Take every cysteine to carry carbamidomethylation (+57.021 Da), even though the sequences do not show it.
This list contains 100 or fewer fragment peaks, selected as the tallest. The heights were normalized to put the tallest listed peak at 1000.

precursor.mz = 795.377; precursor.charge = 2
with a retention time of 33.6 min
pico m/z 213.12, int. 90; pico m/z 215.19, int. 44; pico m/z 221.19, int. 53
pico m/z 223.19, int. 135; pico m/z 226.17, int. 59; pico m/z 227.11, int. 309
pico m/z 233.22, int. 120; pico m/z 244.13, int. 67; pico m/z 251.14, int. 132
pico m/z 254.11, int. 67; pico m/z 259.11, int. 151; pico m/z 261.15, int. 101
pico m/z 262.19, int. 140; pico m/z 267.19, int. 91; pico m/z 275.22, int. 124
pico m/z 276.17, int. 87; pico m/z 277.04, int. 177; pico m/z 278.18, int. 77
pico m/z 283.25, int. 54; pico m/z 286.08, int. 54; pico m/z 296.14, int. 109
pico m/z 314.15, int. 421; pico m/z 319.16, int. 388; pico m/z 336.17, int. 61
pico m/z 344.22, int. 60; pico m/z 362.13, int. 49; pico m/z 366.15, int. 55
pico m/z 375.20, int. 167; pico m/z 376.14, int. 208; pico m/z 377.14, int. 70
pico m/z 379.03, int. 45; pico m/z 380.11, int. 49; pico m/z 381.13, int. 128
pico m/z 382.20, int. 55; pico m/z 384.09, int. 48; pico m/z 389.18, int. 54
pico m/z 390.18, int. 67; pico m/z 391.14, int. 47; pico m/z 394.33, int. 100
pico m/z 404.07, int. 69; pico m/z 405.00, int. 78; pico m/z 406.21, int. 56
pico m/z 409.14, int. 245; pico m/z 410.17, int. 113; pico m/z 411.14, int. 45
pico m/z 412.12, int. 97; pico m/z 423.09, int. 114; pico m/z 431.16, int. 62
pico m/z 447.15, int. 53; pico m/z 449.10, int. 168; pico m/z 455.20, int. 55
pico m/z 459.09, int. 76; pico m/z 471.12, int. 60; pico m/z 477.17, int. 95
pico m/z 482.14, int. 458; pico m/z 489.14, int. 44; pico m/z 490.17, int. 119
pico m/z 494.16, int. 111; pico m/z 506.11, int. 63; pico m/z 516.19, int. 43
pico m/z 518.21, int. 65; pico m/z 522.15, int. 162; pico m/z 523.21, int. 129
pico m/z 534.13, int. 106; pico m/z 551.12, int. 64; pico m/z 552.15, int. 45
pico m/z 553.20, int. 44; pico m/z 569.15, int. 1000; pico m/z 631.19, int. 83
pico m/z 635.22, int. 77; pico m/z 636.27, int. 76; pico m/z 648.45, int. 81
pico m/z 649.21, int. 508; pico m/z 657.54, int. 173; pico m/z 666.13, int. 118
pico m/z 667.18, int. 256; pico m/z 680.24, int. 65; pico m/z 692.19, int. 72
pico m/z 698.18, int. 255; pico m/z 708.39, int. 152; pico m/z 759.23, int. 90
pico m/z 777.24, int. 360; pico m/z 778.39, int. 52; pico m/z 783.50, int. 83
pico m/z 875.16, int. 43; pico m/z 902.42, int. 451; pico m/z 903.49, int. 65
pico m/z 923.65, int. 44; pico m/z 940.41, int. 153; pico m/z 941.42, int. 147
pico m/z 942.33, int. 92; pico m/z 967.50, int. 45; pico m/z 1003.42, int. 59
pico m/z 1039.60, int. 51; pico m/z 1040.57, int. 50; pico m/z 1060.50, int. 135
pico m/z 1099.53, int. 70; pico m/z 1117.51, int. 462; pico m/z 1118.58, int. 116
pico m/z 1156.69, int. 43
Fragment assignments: y2-H2O = 244.13 | b2-H2O = 259.11 | y2 = 262.19 | b2 = 277.04 | y3 = 375.20 | b4-H2O = 455.20 | y4 = 490.17 | b6-H2O = 569.15 | y13^2 = 657.54 | y6 = 692.19 | y8 = 902.42 | y8 iso1 = 903.49 | b10-H2O = 967.50 | y9 = 1003.42 | y10 = 1060.50 | y11-H2O = 1099.53 | y11 = 1117.51 | y11 iso1 = 1118.58
Top hit: EM(ox)PVGGTPISDDLSR
Confidence: 99%
Other contenders: nothing close
Modifications: oxidation on M2
Monoisotopic mass: 1588.7403 Da
Share of listed intensity explained: 28%
Backbone bonds with an ion: 9 of 14
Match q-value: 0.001
Residues whose order the peaks leave open: E1-M2, P3-V4, P8-I9, S10-D11, S14-R15

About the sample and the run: This one is from Bacillus subtilis subsp. subtilis NCIB 3610 = ATCC 6051 = DSM 10. Conditions of this sample: strain: NCIB 3610; material: pellicle biofilm cells; time: 32 h. The proteins were cleaved with trypsin. The fragmentation method was HCD. Low-resolution MS/MS; allow 0.5 m/z on fragment masses.